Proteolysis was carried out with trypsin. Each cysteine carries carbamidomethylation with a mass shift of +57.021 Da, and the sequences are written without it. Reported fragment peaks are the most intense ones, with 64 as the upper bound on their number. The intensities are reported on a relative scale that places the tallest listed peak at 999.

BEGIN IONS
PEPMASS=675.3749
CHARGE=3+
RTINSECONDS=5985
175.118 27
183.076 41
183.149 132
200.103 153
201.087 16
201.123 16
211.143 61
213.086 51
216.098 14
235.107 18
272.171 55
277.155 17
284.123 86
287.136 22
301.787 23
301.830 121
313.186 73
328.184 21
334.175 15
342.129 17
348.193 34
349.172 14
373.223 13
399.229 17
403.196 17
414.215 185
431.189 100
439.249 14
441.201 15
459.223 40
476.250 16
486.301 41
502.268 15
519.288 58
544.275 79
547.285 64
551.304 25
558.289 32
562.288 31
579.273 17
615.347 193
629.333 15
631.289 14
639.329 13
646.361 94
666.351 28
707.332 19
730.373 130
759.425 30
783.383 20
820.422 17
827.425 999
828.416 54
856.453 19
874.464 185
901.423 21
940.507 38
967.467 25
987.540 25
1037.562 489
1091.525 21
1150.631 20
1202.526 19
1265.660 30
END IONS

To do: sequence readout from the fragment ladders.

The precursor at m/z 675.3749 with charge 3+ has a neutral mass of 2023.103 Da.

y series, C-terminal residue first, counted from water plus a proton (19.018):
y1 175.118: +156.100 = R
y2 272.171: +97.053 = P
y3 373.223: +101.052 = T
y4 486.301: +113.078 = L/I
y5 615.347: +129.046 = E
y6 730.373: +115.026 = D
y7 827.425: +97.052 = P
y8 940.507: +113.082 = L/I
y9 1037.562: +97.055 = P
y10 1150.631: +113.069 = L/I
y11 1265.660: +115.029 = D
Mass difference, last y ion to MH+: 758.45 = a gap (residues unknown)

b ladder, read from the N-terminal end, beginning with a proton (1.007):
b2 200.103: +199.096 = a mass that would fit A + Q
b3 313.186: +113.083 = L/I
b4 476.250: +163.064 = Y
b5 547.285: +71.035 = A
b6 646.361: +99.076 = V
b7 759.425: +113.064 = L/I
b8 874.464: +115.039 = D
b9 987.540: +113.076 = L/I

Together the steps give [gap 199.096]LYAVLDLPLPDELTPR, with each open stretch written as its mass. L stands for leucine or isoleucine, which have the same mass.

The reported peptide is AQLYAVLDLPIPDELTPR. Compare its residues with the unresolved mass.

199.096 Da is AQ, whose residues add up to 199.096.
The whole peptide comes to 2023.099 Da, against 2023.103 measured.

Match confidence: 99%
Marked peaks:
  827.425 y(7)
  1037.562 y(9)
  615.347 y(5)
  874.464 b(8)
  414.215 y(7)++
  200.103 b(2)
  183.149 int(LP-CO)
  730.373 y(6)
  646.361 b(6)
  313.186 b(3)
  547.285 b(5)
  211.143 int(LP)
  519.288 y(9)++
  272.171 y(2)
  213.086 int(PD)
  486.301 y(4)
  183.076 b(2)-NH3
  459.223 b(4)-NH3
  940.507 y(8)
  348.193 int(LYA)
  1265.660 y(11)
  759.425 b(7)
  175.118 y(1)
  987.540 b(9)
  328.184 int(VLD)
  1150.631 y(10)
  856.453 y(15)++
  235.107 int(YA)
  277.155 int(LY)
  342.129 int(PDE)
  476.250 b(4)
  334.175 int(YAV)
  629.333 b(6)-NH3
  373.223 y(3)
Likely interfering peptide: LWEAMPAEEFIQMVSDK (3+, m/z 675.32): y(3) 349.172, b(5) 631.289, y(6) 707.332, y(7) 820.422